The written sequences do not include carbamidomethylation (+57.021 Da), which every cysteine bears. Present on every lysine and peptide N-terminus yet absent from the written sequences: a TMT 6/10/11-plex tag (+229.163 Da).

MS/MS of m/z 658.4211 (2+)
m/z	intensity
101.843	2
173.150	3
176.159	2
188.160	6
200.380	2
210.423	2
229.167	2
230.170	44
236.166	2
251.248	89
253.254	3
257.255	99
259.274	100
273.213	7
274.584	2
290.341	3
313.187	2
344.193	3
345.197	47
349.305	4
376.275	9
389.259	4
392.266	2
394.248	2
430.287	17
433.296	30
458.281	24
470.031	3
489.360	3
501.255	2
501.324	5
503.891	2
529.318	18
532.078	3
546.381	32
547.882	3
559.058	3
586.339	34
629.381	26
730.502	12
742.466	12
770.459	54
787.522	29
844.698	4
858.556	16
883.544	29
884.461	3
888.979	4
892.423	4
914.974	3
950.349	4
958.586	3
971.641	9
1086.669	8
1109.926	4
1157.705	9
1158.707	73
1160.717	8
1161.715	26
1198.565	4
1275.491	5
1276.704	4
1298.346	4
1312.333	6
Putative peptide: DLAGAIIGK, probability 0.99
Elemental formula: C54[13C]8H108N12[15N]2O16; Theoretical neutral mass: 1314.8277 Da; Precursor error: -0.0 ppm; Share of listed intensity explained: 43%; Cleavages seen: 7 of 8; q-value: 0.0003
Fragment ions: {"tag ion": 230.170, "int(LAGA)": 313.187, "b1": 345.197, "y1": 376.275, "a2": 430.287, "y2": 433.296, "b2": 458.281, "a3": 501.324, "b3": 529.318, "y3": 546.381, "b4": 586.339, "y5": 730.502, "a6": 742.466, "b6": 770.459, "y6": 787.522, "y7": 858.556, "b7": 883.544, "y8": 971.641}

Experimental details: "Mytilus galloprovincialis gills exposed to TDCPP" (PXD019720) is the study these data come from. The sample analysed here came from Mytilus galloprovincialis. Conditions of this sample: run type: fraction series; material: gills; mixed conditions: control, solvent control (acetone) and TDCPP 10 µg/L at 7 and 28 days; extract: high pH reversed-phase peptide fraction; fraction: fraction 6. Digest: trypsin. Instrument = LTQ Orbitrap Elite.